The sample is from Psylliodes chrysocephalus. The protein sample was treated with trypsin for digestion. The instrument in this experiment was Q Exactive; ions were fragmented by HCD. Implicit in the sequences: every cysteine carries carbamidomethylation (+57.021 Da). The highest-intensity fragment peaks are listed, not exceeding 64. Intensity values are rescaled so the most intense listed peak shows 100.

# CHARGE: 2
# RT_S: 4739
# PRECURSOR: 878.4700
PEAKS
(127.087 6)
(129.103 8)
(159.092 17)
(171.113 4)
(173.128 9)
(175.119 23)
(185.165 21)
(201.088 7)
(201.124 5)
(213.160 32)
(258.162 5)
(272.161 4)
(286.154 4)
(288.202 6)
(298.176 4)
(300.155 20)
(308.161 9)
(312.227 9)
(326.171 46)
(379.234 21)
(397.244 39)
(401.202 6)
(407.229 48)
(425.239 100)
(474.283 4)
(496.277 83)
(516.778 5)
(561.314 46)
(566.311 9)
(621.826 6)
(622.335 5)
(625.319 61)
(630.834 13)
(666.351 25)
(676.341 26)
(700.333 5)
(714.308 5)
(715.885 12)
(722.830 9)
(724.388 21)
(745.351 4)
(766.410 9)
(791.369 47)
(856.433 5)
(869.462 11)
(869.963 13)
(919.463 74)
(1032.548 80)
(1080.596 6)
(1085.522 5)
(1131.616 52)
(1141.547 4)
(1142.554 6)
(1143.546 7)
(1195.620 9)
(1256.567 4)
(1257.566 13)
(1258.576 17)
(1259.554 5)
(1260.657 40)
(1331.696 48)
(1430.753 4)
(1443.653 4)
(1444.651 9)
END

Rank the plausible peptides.
(-17.03)-QLTVAEVIKDDSWLR (0.99)

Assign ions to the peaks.
159.092 -> W immonium; 171.113 -> internal VA; 173.128 -> internal TV-CO; 175.119 -> y1; 185.165 -> internal VI-CO; 201.088 -> internal AE; 201.124 -> internal TV; 213.160 -> internal VI; 272.161 -> internal TVA; 288.202 -> y2; 298.176 -> a3; 300.155 -> internal VAE; 308.161 -> b3-H2O; 326.171 -> b3; 397.244 -> a4; 401.202 -> internal TVAE; 407.229 -> b4-H2O; 425.239 -> b4; 474.283 -> y3; 496.277 -> b5; 516.778 -> y8 2+; 561.314 -> y4; 566.311 -> y9 2+; 621.826 -> y10-H2O 2+; 625.319 -> b6; 630.834 -> y10 2+; 666.351 -> y11 2+; 676.341 -> y5; 715.885 -> y12 2+; 724.388 -> b7; 766.410 -> y13 2+; 791.369 -> y6; 869.462 -> prec-H2O 2+; 869.963 -> prec-NH3 2+; 919.463 -> y7; 1032.548 -> y8; 1080.596 -> b10; 1131.616 -> y9; 1195.620 -> b11; 1260.657 -> y10; 1331.696 -> y11; 1430.753 -> y12

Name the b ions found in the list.
b3, b4, b5, b6, b7, b10 and b11.

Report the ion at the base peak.
Peak at m/z 425.239, assigned b4: the first 4 residues (QLTV), charge 1+.